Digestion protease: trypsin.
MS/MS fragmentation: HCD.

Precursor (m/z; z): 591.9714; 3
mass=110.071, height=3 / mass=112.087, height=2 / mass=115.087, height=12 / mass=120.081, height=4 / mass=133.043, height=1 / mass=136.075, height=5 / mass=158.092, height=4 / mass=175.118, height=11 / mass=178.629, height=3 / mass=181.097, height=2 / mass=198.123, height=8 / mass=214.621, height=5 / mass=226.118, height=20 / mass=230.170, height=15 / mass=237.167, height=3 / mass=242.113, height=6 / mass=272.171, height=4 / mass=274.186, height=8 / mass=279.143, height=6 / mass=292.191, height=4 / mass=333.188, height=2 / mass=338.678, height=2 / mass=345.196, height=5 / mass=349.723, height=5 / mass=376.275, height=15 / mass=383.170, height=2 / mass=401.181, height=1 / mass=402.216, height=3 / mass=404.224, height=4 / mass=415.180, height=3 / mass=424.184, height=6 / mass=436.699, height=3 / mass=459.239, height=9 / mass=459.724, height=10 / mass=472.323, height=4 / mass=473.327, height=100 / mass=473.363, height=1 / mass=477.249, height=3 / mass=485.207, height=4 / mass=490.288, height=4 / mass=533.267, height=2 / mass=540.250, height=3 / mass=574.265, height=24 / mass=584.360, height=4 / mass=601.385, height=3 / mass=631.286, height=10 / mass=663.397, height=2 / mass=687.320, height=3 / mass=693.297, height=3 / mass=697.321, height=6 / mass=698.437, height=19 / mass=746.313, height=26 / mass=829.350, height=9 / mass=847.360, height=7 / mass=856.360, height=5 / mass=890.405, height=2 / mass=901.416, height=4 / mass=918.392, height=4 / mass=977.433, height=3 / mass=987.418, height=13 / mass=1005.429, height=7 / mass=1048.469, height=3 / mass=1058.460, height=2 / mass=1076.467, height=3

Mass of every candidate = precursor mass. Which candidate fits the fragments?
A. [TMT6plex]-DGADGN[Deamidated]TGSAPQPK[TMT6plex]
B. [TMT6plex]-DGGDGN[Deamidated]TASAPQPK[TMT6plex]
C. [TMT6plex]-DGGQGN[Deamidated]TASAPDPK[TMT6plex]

[TMT6plex]-DGGDGN[Deamidated]TASAPQPK[TMT6plex], listed as B. In terms of matched b and y ions, the counts are 11 for A, 16 for B and 6 for C.

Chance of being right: 0.99
Explained peaks: [(376.275, "y1"), (473.327, "y2"), (237.167, "y2^2"), (601.385, "y3"), (698.437, "y4"), (349.723, "y4^2"), (345.196, "b1"), (402.216, "b2"), (459.239, "b3"), (574.265, "b4"), (631.286, "b5"), (746.313, "b6"), (847.360, "b7"), (918.392, "b8"), (1005.429, "b9"), (1076.467, "b10"), (584.360, "y3-NH3"), (829.350, "b7-H2O"), (987.418, "b9-H2O"), (1058.460, "b10-H2O"), (890.405, "a8"), (977.433, "a9"), (1048.469, "a10"), (198.123, "PQ-CO internal"), (226.118, "PQ internal"), (230.170, "cleaved tag")]